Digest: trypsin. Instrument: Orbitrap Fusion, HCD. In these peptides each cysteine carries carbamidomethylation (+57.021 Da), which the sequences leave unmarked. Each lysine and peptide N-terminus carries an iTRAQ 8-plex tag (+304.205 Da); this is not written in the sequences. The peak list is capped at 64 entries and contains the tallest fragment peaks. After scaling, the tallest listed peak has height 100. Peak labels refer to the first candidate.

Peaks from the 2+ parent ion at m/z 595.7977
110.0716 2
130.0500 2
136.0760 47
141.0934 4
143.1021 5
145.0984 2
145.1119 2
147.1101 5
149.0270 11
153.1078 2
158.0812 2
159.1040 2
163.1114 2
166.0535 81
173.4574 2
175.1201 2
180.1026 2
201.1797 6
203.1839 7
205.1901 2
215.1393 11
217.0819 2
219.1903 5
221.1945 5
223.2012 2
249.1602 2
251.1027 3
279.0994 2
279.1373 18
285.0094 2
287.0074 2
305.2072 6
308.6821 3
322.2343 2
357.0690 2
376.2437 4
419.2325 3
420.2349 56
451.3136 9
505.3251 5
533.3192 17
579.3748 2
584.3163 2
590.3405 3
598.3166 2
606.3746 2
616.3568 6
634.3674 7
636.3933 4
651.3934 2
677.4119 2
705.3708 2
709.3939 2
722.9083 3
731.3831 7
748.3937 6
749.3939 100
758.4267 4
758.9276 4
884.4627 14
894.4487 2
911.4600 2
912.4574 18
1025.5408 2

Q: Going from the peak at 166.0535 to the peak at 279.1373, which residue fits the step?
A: Delta = 113.0838; match: leucine or isoleucine (L/I) (residue mass 113.0841).

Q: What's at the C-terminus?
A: Methionine [M].

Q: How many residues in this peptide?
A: 7 residues in total.

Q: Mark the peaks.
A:
136.08	Y immonium
166.05	y_1
215.14	y_2-CH4SO
217.08	int TD
279.14	y_2
420.23	b_1
505.33	a_2
533.32	b_2
606.37	a_3
616.36	b_3-H2O
634.37	b_3
731.38	b_4-H2O
749.39	b_4
884.46	a_5
894.45	b_5-H2O
912.46	b_5
1025.54	b_6

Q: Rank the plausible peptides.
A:
1. DLTDYLM[Oxidation] [confident, 99%]

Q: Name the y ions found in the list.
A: y1 and y2.